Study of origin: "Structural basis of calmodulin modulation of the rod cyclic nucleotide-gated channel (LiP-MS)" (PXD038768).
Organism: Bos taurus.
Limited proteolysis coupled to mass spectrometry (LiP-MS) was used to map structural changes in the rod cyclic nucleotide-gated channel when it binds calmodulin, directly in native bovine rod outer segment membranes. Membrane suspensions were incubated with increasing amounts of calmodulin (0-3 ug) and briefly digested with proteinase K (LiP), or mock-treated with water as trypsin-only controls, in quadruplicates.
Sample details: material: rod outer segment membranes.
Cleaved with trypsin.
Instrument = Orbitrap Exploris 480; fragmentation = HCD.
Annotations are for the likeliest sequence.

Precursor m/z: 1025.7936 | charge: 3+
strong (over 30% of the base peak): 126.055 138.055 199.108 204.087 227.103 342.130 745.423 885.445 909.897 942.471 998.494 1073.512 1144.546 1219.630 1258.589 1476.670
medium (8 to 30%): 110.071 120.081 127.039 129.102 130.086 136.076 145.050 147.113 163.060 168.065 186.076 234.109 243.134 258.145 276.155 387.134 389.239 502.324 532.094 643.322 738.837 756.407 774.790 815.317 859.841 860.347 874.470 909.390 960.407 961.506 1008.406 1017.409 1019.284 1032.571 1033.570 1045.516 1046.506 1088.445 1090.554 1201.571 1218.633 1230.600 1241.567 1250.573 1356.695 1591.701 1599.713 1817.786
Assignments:
mz,ion
147.113,y1+
276.155,y2+
389.239,y3+
502.324,y4+
745.423,y6+
874.470,y7+
961.506,y8+
1090.554,y9+
1250.573,y10+
1476.670,y12+
738.837,y12++
1591.701,y13+
1817.786,y15+
909.390,y15++
643.322,b5+
756.407,b6+
885.445,b7+
942.471,b8+
1073.512,b9+
1144.546,b10+
1258.589,b11+
1599.713,b14+
129.102,y1-H2O+
130.086,y1-NH3+
258.145,y2-H2O+
1241.567,b11-NH3+
1045.516,a9+
1230.600,a11+
199.108,internal PE-CO
227.103,internal PE
243.134,internal LE
342.130,internal PED
387.134,internal PEC(+57.02)
110.071,immonium H
136.076,immonium Y
909.897,y15++ 13C
Top candidate: YLH(+57.02)TALEGMANPEDPEC(+57.02)ESEGWLLEK
Confidence: 0.60
Alternatives: (+57.02)-YLHTALEGMANPEDPEC(+57.02)ESEGWLLEK, probability 0.10
Localization is not certain.
Precursor neutral mass: 3074.359 Da